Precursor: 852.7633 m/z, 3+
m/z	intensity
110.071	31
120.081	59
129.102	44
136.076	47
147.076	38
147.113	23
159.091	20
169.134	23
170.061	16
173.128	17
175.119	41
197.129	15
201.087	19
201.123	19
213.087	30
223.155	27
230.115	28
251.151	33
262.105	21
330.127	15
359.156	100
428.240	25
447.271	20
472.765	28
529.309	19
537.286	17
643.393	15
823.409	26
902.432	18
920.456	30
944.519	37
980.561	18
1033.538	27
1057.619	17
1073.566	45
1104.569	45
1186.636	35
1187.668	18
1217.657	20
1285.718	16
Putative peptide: HIPVPVTEALEVQGPVSLNGC[Carbamidomethyl]PDQ
Certainty: fairly high
Not ruled out: none in contention
Theoretical neutral mass: 2555.2690 Da; Intensity explained: 51%; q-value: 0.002; Taxon: Homo sapiens; Specificity: one end was not made by the enzyme; Order not shown by the fragments: H1-I2, P3-V4, P5-V6, T7-A9, Q13-C21
Interpreted peaks: 147.076 y1 | 262.105 y2 | 359.156 y3 | 251.151 b2 | 447.271 b4 | 643.393 b6 | 944.519 b9 | 472.765 b9++ | 1057.619 b10 | 529.309 b10++ | 1186.636 b11 | 1285.718 b12 | 428.240 b8-H2O++ | 223.155 a2 | 169.134 int. PV-CO | 173.128 int. VT-CO | 197.129 int. PV | 201.087 int. EA | 201.123 int. VT | 213.087 int. PD | 110.071 immonium H

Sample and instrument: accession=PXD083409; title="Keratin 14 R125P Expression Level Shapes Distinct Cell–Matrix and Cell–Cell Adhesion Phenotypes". Sample species: Homo sapiens. The sample: material: integrin adhesion complexes from keratinocytes; time: 72 h culture; extract: DTBP-crosslinked integrin adhesion complex isolation, in-gel trypsin digestion. The peptides come from proteins digested with trypsin. The mass spectrometer used for acquisition was Q Exactive HF.